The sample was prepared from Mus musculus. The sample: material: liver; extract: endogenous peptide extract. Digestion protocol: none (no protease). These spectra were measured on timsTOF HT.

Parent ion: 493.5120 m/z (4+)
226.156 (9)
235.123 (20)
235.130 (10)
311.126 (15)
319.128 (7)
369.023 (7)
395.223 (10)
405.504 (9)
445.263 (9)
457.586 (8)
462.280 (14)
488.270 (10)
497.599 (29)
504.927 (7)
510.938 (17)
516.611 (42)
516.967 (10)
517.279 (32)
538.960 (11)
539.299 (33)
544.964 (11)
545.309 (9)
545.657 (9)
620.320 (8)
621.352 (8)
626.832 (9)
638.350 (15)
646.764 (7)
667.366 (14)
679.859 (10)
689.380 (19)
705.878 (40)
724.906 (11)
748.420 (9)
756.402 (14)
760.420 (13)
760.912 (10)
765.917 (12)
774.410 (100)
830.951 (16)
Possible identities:
#1 HPKTKAFITHGGTNGIYE - 90%
Modified residues: none
Formula: C89H135N25O26
Theoretical neutral mass: 1970.0010 Da
Precursor error: +9.1 ppm
Cleavages seen: 6 of 17
Measured neutral mass: 1970.019 Da
Order not fixed by the main ion series: H1-P2, K3-I8, T9-G12, T13-N14, Y17-E18
Explained peaks:
774.410 → b15(2+)
516.611 → b15(3+)
497.599 → b14(3+)
235.123 → b2
830.951 → b16(2+)
311.126 → y2
638.350 → b12(2+)
462.280 → b8(2+)